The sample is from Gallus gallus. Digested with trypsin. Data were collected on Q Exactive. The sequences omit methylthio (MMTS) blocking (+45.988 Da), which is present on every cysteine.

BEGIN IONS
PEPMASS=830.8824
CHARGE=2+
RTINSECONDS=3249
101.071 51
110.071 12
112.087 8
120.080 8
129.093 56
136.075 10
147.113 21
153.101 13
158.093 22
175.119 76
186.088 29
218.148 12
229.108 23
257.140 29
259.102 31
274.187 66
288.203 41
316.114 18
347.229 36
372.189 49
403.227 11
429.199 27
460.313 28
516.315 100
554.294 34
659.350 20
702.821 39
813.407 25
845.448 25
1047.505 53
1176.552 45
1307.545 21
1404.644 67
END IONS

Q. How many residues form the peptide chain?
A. Number of residues: 15.

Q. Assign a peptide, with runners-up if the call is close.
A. AGQPMESDSVQQDIR, near certain

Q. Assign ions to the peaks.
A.
- 175.119: y1
- 288.203: y2
- 403.227: y3
- 659.350: y5
- 845.448: y7
- 1047.505: y9
- 1176.552: y10
- 1404.644: y12
- 702.821: y12(2+)
- 158.093: y1-17
- 101.071: a2
- 186.088: int. GQ
- 112.087: immonium R-17

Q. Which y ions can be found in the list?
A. y1, y2, y3, y5, y7, y9, y10 and y12.

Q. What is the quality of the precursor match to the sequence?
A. A theoretical m/z of 830.8834 puts the error at -1.2 ppm.